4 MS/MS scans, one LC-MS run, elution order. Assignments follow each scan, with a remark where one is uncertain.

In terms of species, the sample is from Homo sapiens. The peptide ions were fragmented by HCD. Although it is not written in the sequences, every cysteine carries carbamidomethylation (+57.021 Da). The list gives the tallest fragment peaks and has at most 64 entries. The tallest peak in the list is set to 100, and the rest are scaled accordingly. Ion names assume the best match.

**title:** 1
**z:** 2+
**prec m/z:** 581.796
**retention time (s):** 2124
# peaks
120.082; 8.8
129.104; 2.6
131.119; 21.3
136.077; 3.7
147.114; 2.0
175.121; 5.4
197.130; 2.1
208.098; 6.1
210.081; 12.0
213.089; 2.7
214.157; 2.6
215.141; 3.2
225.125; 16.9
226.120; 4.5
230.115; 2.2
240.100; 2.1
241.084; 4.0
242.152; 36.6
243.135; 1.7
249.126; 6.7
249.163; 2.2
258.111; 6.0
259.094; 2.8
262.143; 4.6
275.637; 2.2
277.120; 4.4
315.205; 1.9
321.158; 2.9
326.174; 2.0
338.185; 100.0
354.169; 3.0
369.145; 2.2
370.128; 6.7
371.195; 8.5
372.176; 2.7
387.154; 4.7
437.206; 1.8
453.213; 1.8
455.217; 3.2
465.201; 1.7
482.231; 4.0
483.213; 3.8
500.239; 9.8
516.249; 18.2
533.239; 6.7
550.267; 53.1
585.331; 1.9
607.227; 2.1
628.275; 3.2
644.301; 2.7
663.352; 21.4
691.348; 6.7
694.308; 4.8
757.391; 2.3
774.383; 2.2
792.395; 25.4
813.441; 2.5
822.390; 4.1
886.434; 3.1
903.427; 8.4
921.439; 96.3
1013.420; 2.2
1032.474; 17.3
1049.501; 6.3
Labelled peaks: {"175.12": "y(1) +R", "338.19": "y(2) +Y", "453.21": "y(3) +D", "550.27": "y(4) +P", "275.64": "y(4)++", "663.35": "y(5) +I", "792.40": "y(6) +E", "921.44": "y(7) +E", "1049.50": "y(8) +Q", "242.15": "b(2) +IQ", "371.20": "b(3) +E", "500.24": "b(4) +E", "321.16": "y(2)-NH3", "533.24": "y(4)-NH3", "774.38": "y(6)-H2O", "903.43": "y(7)-H2O", "1032.47": "y(8)-NH3", "516.25": "y(8)-H2O++", "225.13": "b(2)-NH3", "354.17": "b(3)-NH3", "482.23": "b(4)-H2O", "483.21": "b(4)-NH3", "214.16": "a(2)", "213.09": "int PD", "215.14": "int EI-CO", "230.12": "int QE-CO", "240.10": "int QE-H2O", "241.08": "int EE-H2O", "243.14": "int EI", "258.11": "int QE", "259.09": "int EE", "326.17": "int IPD", "369.15": "int QEE-H2O", "387.15": "int QEE", "455.22": "int EIPD", "136.08": "immonium Y"}
Match: IQEEIPDYR
How sure: secure, 99%
Modifications: none
From protein: Phosphoribosyl pyrophosphate synthase-associated protein 2 (PRPSAP2, O60256)
Species: Homo sapiens
Order taken from the database: none

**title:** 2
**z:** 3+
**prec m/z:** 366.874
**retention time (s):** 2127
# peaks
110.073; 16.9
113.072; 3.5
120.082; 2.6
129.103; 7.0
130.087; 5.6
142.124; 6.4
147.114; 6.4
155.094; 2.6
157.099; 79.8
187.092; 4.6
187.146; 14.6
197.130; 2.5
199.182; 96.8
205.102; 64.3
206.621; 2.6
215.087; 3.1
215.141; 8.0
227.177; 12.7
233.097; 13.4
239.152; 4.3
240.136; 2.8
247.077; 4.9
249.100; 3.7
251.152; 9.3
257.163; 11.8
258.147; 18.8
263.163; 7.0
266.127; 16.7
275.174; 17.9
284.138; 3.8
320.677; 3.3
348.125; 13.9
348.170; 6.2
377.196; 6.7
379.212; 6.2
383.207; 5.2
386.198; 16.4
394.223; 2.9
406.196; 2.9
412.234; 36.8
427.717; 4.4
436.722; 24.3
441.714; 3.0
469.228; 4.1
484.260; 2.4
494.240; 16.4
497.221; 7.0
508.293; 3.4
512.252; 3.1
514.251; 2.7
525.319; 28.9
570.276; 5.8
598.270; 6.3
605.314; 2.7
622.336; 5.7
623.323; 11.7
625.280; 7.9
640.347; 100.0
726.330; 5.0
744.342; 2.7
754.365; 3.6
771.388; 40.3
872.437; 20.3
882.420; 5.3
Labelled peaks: {"147.11": "y(1) +K", "275.17": "y(2) +Q", "412.23": "y(3) +H", "206.62": "y(3)++", "525.32": "y(4) +L", "263.16": "y(4)++", "640.35": "y(5) +D", "320.68": "y(5)++", "771.39": "y(6) +M", "386.20": "y(6)++", "872.44": "y(7) +T", "436.72": "y(7)++", "227.18": "b(2) +LI", "129.10": "y(1)-H2O", "130.09": "y(1)-NH3", "257.16": "y(2)-H2O", "258.15": "y(2)-NH3", "394.22": "y(3)-H2O", "508.29": "y(4)-NH3", "622.34": "y(5)-H2O", "623.32": "y(5)-NH3", "754.37": "y(6)-NH3", "377.20": "y(6)-H2O++", "427.72": "y(7)-H2O++", "484.26": "y(8)-H2O++", "199.18": "a(2)", "187.15": "int IT-CO", "197.13": "int IT-H2O", "205.10": "int TM-CO", "215.09": "int TM-H2O", "215.14": "int IT", "233.10": "int TM", "247.08": "int MD", "251.15": "int LH", "266.13": "int HQ", "348.13": "int TMD", "379.21": "int LHQ", "494.24": "int DLHQ", "497.22": "int MDLH", "110.07": "immonium H"}
Match: LITMDLHQK
How sure: uncertain, 50%
Alternative assignments: IITMDLHQK [uncertain, 50%]
These differ only by I and L, which have the same mass.

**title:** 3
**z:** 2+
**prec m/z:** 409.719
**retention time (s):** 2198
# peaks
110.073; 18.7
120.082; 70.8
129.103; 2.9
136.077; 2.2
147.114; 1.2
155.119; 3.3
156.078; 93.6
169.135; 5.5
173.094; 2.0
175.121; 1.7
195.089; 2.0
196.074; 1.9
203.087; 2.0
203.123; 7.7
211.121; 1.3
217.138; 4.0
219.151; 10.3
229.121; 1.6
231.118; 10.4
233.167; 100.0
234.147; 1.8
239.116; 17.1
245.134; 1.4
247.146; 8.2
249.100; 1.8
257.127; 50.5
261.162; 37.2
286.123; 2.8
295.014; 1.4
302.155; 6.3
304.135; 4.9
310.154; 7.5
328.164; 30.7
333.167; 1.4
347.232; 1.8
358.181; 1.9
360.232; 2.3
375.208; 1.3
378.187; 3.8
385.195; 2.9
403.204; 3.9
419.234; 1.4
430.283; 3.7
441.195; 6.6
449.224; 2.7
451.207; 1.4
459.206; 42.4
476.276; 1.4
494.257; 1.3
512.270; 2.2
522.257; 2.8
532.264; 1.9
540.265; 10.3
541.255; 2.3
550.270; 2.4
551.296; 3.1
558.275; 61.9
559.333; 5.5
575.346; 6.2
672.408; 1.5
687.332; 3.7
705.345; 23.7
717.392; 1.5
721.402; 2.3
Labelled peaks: {"156.08": "y(1) +H", "257.13": "y(2) +T", "328.16": "y(3) +A", "459.21": "y(4) +M", "558.28": "y(5) +V", "705.35": "y(6) +F", "261.16": "b(2) +IF", "360.23": "b(3) +V", "239.12": "y(2)-H2O", "310.15": "y(3)-H2O", "441.20": "y(4)-H2O", "540.27": "y(5)-H2O", "687.33": "y(6)-H2O", "233.17": "a(2)", "173.09": "int AT", "203.09": "int MA", "203.12": "int VM-CO", "219.15": "int FV-CO", "231.12": "int VM", "247.15": "int FV", "286.12": "int MAT-H2O", "302.16": "int VMA", "304.14": "int MAT", "378.19": "int FVM", "403.20": "int VMAT", "449.22": "int FVMA", "110.07": "immonium H", "120.08": "immonium F"}
Match: IFVMATH
How sure: secure, 99%
Modifications: none
From protein: Phosphoribosyl pyrophosphate synthase-associated protein 2 (PRPSAP2, O60256)
Species: Homo sapiens
Order taken from the database: none

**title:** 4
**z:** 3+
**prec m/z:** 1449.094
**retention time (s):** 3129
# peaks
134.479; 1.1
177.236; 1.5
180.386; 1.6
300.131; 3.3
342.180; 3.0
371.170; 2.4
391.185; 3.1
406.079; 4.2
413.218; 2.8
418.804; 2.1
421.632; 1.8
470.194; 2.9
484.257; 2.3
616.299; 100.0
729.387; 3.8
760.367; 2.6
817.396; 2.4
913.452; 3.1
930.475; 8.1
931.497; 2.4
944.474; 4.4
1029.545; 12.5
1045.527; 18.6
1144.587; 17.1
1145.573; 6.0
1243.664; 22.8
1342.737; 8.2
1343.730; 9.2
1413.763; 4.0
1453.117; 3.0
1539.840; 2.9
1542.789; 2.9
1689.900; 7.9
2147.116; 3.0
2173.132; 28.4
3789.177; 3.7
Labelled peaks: {"391.19": "y(3) +EDK", "616.30": "y(5) +PQ", "729.39": "y(6) +I", "944.47": "y(8) +NT", "1045.53": "y(9) +T", "1144.59": "y(10) +V", "1243.66": "y(11) +V", "1342.74": "y(12) +V", "1413.76": "y(13) +A", "1542.79": "y(14) +E", "1689.90": "y(15) +F", "2173.13": "precursor++", "300.13": "int NNA", "342.18": "int INN", "413.22": "int INNA", "470.19": "int PQED", "1343.73": "y(12) isotope"}
Match: [+43.0058]-TRVYAILTHGIFSGPAISRINNACFEAVVVTNTIPQEDK
How sure: probable, 90%
Modifications: carbamylation on the N-terminus
From protein: Ribose-phosphate pyrophosphokinase 1 (PRPS1, P60891)
Species: Homo sapiens
Order taken from the database: T1-C24, N32-T33, P35-Q36, E37-K39